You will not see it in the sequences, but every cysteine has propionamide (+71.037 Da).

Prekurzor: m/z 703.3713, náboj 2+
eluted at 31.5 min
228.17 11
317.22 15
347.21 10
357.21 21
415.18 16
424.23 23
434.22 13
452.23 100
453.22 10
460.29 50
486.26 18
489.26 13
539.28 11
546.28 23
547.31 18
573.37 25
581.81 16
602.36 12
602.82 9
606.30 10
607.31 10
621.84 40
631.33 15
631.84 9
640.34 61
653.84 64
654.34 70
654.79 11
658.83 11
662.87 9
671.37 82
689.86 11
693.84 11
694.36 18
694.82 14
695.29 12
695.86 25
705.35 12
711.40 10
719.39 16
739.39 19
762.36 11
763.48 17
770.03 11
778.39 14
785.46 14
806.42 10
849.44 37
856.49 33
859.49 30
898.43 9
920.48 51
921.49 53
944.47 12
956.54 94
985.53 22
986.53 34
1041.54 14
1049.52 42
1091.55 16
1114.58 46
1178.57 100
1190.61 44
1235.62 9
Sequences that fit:
- VKEEAM[+15.9949]EILTAR (0.99)
Modifications: oxidation on M6
Molecular formula: C59H104N16O21S
Calculated monoisotopic mass: 1404.7283 Da
Precursor error: -0.2 ppm
Explained intensity: 56%
Cleavages seen: 8 of 11
Source protein: SPATS2-like protein (SPATS2L, Q9NUQ6)
Protein positions: 278-289
Taxon: Homo sapiens
Precursor neutral mass: 1404.728 Da
Assigned peaks:
m/z 228.17: b2+
m/z 347.21: y3+
m/z 357.21: b3+
m/z 452.23: y8-NH3++
m/z 460.29: y4+
m/z 486.26: b4+
m/z 539.28: b5-H2O+
m/z 573.37: y5+
m/z 607.31: b11-H2O++
m/z 621.84: y11-CH4SO++
m/z 653.84: y11++
m/z 654.34: y11++ M+1
m/z 671.37: precursor-CH4SO++
m/z 694.36: precursor-H2O++
m/z 785.46: y7-CH4SO+
m/z 849.44: y7+
m/z 856.49: y8-CH4SO+
m/z 920.48: y8+
m/z 921.49: y8+ M+1
m/z 985.53: y9-CH4SO+
m/z 1041.54: b9-H2O+
m/z 1049.52: y9+
m/z 1114.58: y10-CH4SO+
m/z 1178.57: y10+

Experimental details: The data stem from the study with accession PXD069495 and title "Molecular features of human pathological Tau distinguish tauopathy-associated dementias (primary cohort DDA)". The material is from Homo sapiens. Recorded for this sample: material: cerebral cortex; clinical group: chronic traumatic encephalopathy; extract: sarkosyl-insoluble fraction. Protease used: trypsin. Run on timsTOF Pro.